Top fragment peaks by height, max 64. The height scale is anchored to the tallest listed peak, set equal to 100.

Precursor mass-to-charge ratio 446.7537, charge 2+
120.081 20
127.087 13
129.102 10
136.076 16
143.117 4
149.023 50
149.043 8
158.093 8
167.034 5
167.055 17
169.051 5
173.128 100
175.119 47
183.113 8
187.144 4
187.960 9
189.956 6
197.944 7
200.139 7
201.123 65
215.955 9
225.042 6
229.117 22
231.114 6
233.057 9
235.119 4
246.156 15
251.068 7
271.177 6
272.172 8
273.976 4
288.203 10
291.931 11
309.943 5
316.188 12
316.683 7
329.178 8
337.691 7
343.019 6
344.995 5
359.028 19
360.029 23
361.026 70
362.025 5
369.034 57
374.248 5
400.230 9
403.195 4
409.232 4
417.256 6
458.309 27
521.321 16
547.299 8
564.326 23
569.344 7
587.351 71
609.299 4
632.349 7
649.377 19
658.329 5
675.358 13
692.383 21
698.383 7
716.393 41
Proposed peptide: SLQFK[Carbamyl]AR, 0.90
Matched intensity: 34% | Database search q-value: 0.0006 | Protein match: DM10 domain-containing protein (PTSG_01492, F2U0H9) | Protein's organism: Salpingoeca rosetta | Observed mass: 891.493 Da | Stretches of unproven order: S1-L2
Fragment annotation: y1 (175.12), y2 (246.16), y3 (417.26), y4 (564.33), y5 (692.38), b2 (201.12), b3 (329.18), y1-NH3 (158.09), y3-NH3 (400.23), y4-NH3 (547.30), y5-NH3 (675.36), b2-H2O (183.11), a2 (173.13), imm(F) (120.08)

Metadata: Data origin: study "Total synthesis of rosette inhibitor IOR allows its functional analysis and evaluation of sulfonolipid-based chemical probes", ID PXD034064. The proteins were cleaved with trypsin.